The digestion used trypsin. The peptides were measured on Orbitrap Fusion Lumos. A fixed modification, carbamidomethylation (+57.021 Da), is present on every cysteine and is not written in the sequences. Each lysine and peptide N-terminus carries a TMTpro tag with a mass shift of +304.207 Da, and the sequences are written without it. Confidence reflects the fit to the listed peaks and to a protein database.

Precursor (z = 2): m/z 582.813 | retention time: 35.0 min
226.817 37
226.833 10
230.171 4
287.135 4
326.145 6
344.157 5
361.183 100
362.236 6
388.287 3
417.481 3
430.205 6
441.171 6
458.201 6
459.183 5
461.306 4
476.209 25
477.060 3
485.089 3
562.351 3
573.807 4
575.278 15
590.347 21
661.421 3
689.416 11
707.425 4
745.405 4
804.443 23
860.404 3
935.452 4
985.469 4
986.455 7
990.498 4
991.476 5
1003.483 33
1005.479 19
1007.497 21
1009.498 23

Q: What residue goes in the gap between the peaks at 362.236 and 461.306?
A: Gap of 99.070 observed, consistent with residue mass 99.068 for valine (V).

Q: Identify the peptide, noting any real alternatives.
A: {"GVEVDGER": "confident"}

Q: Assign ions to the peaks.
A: 287.135: y2-NH3+, 344.157: y3-NH3+, 361.183: y3+, 362.236: b1+, 458.201: y4-H2O+, 459.183: y4-NH3+, 461.306: b2+, 476.209: y4+, 562.351: a3+, 573.807: parent-H2O++, 575.278: y5+, 590.347: b3+, 661.421: a4+, 689.416: b4+, 804.443: b5+, 990.498: b7+

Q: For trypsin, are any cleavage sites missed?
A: None.

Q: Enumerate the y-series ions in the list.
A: y3, y4 and y5.

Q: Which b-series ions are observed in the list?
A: b1, b2, b3, b4, b5 and b7.